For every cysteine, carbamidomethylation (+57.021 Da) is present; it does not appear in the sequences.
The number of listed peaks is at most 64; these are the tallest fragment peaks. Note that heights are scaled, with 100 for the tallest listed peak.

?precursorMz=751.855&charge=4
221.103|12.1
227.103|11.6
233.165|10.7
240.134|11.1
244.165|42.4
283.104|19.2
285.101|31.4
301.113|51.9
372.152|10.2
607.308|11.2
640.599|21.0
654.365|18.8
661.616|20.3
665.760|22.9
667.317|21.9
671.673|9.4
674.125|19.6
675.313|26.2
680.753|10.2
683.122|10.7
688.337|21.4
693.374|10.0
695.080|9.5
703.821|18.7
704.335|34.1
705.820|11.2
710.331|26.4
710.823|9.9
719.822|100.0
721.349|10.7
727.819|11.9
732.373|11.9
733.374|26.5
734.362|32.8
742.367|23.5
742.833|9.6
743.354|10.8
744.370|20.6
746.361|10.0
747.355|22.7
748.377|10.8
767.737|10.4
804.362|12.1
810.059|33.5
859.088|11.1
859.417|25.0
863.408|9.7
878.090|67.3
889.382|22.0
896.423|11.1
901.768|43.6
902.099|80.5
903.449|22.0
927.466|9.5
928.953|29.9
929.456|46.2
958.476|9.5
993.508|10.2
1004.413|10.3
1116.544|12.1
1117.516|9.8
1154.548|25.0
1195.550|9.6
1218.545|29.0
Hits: {"DGQAGFGEQEKPLEVTGQ(+0.98)AEKEAACEPK": "80%"}
Precursor neutral mass: 3003.391 Da
Ion assignments: 244.165 -> y2, 675.313 -> y6, 804.362 -> y7, 710.331 -> y13^2+, 929.456 -> y17^2+, 993.508 -> y18^2+, 748.377 -> y20^3+, 859.417 -> y23^3+, 902.099 -> y25^3+, 301.113 -> b3, 372.152 -> b4, 734.362 -> b21^3+, 283.104 -> b3-H2O, 863.408 -> b17-H2O^2+, 747.355 -> precursor-H2O^4+

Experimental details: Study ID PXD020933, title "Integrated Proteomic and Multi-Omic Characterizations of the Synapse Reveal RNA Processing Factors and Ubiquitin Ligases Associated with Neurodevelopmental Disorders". Species in the dataset: Homo sapiens and Mus musculus. Sample conditions: strain: hiPSC-derived induced neurons; material: induced neurons; time: 3 weeks; extract: postsynaptic density fraction. Digestion protease: trypsin. Instrument: Q Exactive; fragmentation: HCD.